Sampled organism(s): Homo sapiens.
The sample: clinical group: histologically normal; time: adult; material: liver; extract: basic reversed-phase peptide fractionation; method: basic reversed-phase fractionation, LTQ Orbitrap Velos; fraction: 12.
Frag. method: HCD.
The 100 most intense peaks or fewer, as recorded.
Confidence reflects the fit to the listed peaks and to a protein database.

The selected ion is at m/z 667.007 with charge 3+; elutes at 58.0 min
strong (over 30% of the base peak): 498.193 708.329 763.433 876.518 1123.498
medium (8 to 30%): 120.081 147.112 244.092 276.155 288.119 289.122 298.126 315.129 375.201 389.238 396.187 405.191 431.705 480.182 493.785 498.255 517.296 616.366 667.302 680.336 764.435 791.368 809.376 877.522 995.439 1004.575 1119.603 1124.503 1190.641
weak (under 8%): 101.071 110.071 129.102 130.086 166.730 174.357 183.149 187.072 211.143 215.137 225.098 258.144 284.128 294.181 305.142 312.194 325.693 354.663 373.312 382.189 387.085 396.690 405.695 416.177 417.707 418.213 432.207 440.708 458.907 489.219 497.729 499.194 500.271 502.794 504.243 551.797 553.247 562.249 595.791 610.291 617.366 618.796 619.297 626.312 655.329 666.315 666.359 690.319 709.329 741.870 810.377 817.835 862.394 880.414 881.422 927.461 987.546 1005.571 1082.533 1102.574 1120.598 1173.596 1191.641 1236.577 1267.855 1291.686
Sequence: HSDGTPLTADQIFVQLEK (99%)
PTMs: none | Theoretical neutral mass: 1998.0058 Da | Organism: Homo sapiens | Neutral mass: 1997.999 Da | Stretches of unproven order: H1-S2, D3-T5
What each peak is: Q immonium = 101.07 | H immonium = 110.07 | F immonium = 120.08 | y1-H2O = 129.10 | y1-NH3 = 130.09 | y1 = 147.11 | internal PL-CO = 183.15 | internal AD = 187.07 | internal PL = 211.14 | internal LT = 215.14 | b2 = 225.10 | internal DQ = 244.09 | y2-H2O = 258.14 | y2 = 276.16 | internal TAD = 288.12 | b6 2+ = 298.13 | internal ADQ = 315.13 | internal FVQ = 375.20 | y3 = 389.24 | b8-H2O 2+ = 396.19 | b8-H2O 2+ iso1 = 396.69 | b8 2+ = 405.19 | b8 2+ iso1 = 405.70 | internal TADQ = 416.18 | b9-H2O 2+ = 431.71 | b9-H2O 2+ iso1 = 432.21 | b9 2+ = 440.71 | b5-H2O = 480.18 | b10-H2O 2+ = 489.22 | y8-H2O 2+ = 493.79 | b5 = 498.19 | internal PLTAD = 498.26 | b5 iso1 = 499.19 | y4-NH3 = 500.27 | y8 2+ = 502.79 | internal DQIF = 504.24 | y4 = 517.30 | b11-H2O 2+ = 553.25 | b11 2+ = 562.25 | y5 = 616.37 | y5 iso1 = 617.37 | b12 2+ = 618.80 | b12 2+ iso1 = 619.30 | internal PLTADQ = 626.31 | a7 = 680.34 | b7-H2O = 690.32 | b7 = 708.33 | b7 iso1 = 709.33 | b14 2+ = 741.87 | y6 = 763.43 | y6 iso1 = 764.44 | b8-H2O = 791.37 | b8 = 809.38 | b8 iso1 = 810.38 | b9-H2O = 862.39 | y7 = 876.52 | y7 iso1 = 877.52 | b9 = 880.41 | b9 iso1 = 881.42 | y8-NH3 = 987.55 | b10 = 995.44 | y8 = 1004.58 | y8 iso1 = 1005.57 | y9-NH3 = 1102.57 | y9 = 1119.60 | y9 iso1 = 1120.60 | b11 = 1123.50 | b11 iso1 = 1124.50 | y10 = 1190.64 | y10 iso1 = 1191.64 | b12 = 1236.58 | y11 = 1291.69